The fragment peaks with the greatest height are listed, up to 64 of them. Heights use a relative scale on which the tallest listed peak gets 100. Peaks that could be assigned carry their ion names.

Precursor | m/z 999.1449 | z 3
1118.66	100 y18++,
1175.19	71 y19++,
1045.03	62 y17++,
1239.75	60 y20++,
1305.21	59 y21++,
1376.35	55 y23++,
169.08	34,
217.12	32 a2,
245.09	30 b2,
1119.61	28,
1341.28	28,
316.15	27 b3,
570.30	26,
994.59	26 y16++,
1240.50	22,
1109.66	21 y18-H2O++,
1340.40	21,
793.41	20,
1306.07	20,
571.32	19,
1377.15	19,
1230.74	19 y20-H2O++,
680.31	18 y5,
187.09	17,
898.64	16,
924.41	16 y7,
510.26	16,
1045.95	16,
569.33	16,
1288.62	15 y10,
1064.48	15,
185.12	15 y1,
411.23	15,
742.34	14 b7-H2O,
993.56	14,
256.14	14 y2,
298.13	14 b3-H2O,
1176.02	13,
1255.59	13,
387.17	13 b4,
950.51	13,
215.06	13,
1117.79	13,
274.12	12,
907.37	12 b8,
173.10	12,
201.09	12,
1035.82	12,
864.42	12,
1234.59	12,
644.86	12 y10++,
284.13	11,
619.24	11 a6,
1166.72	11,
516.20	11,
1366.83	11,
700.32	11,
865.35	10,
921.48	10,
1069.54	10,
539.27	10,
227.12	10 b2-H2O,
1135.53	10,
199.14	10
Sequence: LMAAMEIFTAQQQEDIK(+8)DEDER(+10)EAR(+10) (confidence 0.99)
Modifications: a heavy SILAC label on K17, a heavy SILAC label on R22 and a heavy SILAC label on R25 | Chemical formula: C105[13C]18H199N25[15N]10O46S2 | Calculated mass: 2994.4057 Da | Mass error: +2.4 ppm | Intensity explained: 54% | Bonds covered: 13 of 24 | Precursor neutral mass: 2994.413 Da

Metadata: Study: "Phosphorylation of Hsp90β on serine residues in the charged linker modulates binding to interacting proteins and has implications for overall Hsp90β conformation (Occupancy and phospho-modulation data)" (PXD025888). Sample species: Homo sapiens. Instrument used: Orbitrap Fusion. Fragment m/z values are accurate only to about 0.5.